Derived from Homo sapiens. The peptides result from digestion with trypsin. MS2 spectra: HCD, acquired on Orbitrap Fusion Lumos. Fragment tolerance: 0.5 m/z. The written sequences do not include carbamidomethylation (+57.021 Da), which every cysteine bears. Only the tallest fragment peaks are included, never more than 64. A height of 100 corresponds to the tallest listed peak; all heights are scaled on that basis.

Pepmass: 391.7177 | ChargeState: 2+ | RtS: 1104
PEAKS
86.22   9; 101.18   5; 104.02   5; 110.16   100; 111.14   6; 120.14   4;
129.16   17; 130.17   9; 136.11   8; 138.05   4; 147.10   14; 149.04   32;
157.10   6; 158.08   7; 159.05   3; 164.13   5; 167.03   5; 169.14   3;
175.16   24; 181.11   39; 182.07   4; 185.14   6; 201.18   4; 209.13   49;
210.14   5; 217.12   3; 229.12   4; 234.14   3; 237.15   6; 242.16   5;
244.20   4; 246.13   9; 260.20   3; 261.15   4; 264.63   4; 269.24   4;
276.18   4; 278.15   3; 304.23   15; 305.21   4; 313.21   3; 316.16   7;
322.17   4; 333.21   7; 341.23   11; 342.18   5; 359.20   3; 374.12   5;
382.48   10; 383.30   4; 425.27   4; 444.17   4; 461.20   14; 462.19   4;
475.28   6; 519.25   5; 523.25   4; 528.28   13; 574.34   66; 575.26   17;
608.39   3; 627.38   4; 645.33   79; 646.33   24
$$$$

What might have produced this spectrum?
#1 HALQSAR, 99%

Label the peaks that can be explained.
imm. L/I 86.22; y1-H2O+ 157.10; y1-NH3+ 158.08; y1+ 175.16; a2+ 181.11; b2+ 209.13; y2-NH3+ 229.12; y2+ 246.13; b3-H2O+ 304.23; y3-NH3+ 316.16; b3+ 322.17; y3+ 333.21; p-H2O++ 382.48; y4+ 461.20; y4+ isotope 462.19; b5-H2O+ 519.25; y5+ 574.34; y5+ isotope 575.26; b6+ 608.39; y6-H2O+ 627.38; y6+ 645.33; y6+ isotope 646.33

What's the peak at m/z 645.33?
Ion y6+ is the peak at m/z 645.33: the last 6 residues (ALQSAR), charge 1+.

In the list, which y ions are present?
y1, y2, y3, y4, y5 and y6.

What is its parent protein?
Myosin-4 (MYH4, Q9Y623), residues 1335 to 1341; it is shared, with other genes numbering 2.

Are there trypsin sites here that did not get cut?
The peptide contains none.